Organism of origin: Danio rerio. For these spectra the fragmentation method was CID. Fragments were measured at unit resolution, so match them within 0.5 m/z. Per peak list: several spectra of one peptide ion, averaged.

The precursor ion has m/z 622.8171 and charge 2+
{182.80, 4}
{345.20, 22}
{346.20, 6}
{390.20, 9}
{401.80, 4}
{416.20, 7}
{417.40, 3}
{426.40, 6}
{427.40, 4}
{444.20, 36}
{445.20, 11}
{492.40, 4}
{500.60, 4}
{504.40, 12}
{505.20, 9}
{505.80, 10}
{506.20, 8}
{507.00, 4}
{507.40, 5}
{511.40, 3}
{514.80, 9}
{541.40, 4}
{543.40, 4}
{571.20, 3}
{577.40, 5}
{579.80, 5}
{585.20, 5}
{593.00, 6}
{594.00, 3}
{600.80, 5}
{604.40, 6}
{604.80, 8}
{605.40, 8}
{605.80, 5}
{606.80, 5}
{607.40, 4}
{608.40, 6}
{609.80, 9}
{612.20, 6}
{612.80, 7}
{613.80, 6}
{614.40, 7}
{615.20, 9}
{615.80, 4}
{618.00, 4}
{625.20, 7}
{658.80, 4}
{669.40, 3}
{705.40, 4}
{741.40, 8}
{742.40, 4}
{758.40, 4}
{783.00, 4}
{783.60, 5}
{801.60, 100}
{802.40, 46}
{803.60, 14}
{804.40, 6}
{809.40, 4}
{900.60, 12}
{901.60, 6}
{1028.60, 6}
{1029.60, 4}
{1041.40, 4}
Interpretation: SEQVPTVNWGK [near certain, 99%]
Formula: C55H85N15O18
Monoisotopic mass: 1243.6197 Da
Intensity explained: 56%
Cleavages seen: 6 of 10
Marked peaks:
345.20  b3
390.20  y3
416.20  a4
426.40  b4-H2O
444.20  b4
445.20  b4 M+1
504.40  y4
505.80  y9-H2O^2
514.80  y9^2
541.40  b5
741.40  b7
742.40  b7 M+1
801.60  y7
802.40  y7 M+1
900.60  y8
901.60  y8 M+1
1028.60  y9
1029.60  y9 M+1